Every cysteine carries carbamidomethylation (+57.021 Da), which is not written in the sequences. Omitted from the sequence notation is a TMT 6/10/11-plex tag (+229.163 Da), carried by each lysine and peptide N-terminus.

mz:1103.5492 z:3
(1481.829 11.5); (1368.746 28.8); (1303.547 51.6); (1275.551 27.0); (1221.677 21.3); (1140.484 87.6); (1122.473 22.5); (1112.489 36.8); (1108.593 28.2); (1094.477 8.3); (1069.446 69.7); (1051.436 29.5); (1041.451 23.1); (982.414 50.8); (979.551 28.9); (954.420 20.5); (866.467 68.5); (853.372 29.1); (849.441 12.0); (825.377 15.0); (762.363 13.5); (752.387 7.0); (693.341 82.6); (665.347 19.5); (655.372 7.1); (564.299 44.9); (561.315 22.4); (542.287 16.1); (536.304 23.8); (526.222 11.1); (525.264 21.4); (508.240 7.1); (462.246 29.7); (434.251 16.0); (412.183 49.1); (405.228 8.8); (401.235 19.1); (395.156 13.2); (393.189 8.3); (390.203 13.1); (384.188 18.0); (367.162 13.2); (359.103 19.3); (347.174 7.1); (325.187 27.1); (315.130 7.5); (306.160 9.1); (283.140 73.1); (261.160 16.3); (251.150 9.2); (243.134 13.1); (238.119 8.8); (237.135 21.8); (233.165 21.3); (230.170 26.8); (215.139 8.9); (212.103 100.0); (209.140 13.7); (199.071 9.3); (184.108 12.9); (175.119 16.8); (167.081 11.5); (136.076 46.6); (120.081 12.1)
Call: GGGYECESAYPNAELIFLEIPNIHVMR (very high, 99%)
Elemental formula: C145[13C]4H227N36[15N]O44S2
Calculated mass: 3307.6209 Da
Error: +1.5 ppm
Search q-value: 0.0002
Protein match: phosphatidylinositol-3,5-bisphosphate 3-phosphatase (Mtmr1, A0A8I5Y1D5)
Organism: Rattus norvegicus
Marked peaks: 120.081 = imm. F; 136.076 = imm. Y; 175.119 = y(1); 184.108 = int. PN-CO; 209.140 = int. HV-CO; 212.103 = int. PN; 215.139 = int. EL-CO; 230.170 = intact tag; 233.165 = int. IF-CO; 237.135 = int. HV; 243.134 = int. EL; 251.150 = int. IH; 261.160 = int. IF; 283.140 = int. PNA; 306.160 = y(2); 315.130 = int. NAE; 325.187 = int. IPN; 390.203 = int. FLE; 401.235 = b(3); 405.228 = y(3); 412.183 = int. PNAE; 462.246 = int. PNIH; 525.264 = y(4)-NH3; 536.304 = a(4); 542.287 = y(4); 561.315 = int. PNIHV; 564.299 = b(4); 655.372 = y(5); 665.347 = a(5); 693.341 = b(5); 752.387 = y(6)-NH3; 825.377 = a(6); 849.441 = y(7)-NH3; 853.372 = b(6); 866.467 = y(7); 954.420 = a(7); 979.551 = y(8); 982.414 = b(7); 1041.451 = a(8); 1051.436 = b(8)-H2O; 1069.446 = b(8); 1108.593 = y(9); 1112.489 = a(9); 1122.473 = b(9)-H2O; 1140.484 = b(9); 1221.677 = y(10); 1275.551 = a(10); 1303.547 = b(10); 1368.746 = y(11); 1481.829 = y(12)

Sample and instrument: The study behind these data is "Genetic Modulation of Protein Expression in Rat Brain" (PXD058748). The sample originates from Rattus norvegicus. Sample details: material: whole brain. Protein cleavage by trypsin. Instrument: Orbitrap Fusion; fragmentation: HCD.